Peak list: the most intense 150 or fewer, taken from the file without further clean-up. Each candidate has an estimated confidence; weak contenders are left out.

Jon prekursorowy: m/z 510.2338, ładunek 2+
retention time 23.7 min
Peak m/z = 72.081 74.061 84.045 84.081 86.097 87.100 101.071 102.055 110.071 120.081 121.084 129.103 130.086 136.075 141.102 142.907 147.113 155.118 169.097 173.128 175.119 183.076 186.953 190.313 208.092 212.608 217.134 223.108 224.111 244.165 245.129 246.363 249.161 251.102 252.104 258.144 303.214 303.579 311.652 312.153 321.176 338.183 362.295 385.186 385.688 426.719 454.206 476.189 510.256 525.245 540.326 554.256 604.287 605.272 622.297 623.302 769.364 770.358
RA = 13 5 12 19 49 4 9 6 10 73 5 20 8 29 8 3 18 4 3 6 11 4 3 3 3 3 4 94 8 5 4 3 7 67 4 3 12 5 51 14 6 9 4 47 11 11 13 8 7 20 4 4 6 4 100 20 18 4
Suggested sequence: SYFPAC(+47.98)RK - 0.90
Modified residues: trioxidation on C6
Molecular formula: C44H66N12O14S
Mass error: -1.1 ppm
Matched intensity: 75%
Bond coverage: 6 of 7
Protein: Acyl-coenzyme A synthetase ACSM1, mitochondrial (ACSM1, Q9BEA2)
Organism: Bos taurus
Residues whose order the peaks leave open: S1-Y2
Peak labels: y5 (622.30), a2 (223.11), immonium F (120.08), b2 (251.10), y5 2+ (311.65), y6 2+ (385.19), immonium Y (136.08), y4 (525.25), y1-H2O (129.10), y5 iso1 (623.30), immonium K-NH3 (84.08), y6 (769.36), y1 (147.11), y5 2+ iso1 (312.15), y3 (454.21), y2 (303.21), y6 2+ iso1 (385.69), internal-PAC(+47.98)R (476.19), a2 iso1 (224.11), internal-PA-CO (141.10), y1-NH3 (130.09), immonium F iso1 (121.08), internal-FP (245.13), b2 iso1 (252.10), y5-NH3 (605.27), internal-FP-CO (217.13), internal-PA (169.10)

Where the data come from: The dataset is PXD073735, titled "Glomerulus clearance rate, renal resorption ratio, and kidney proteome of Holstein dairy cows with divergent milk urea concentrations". Sample origin: Bos taurus. Protein digestion was performed with trypsin. Source instrument: Q Exactive HF.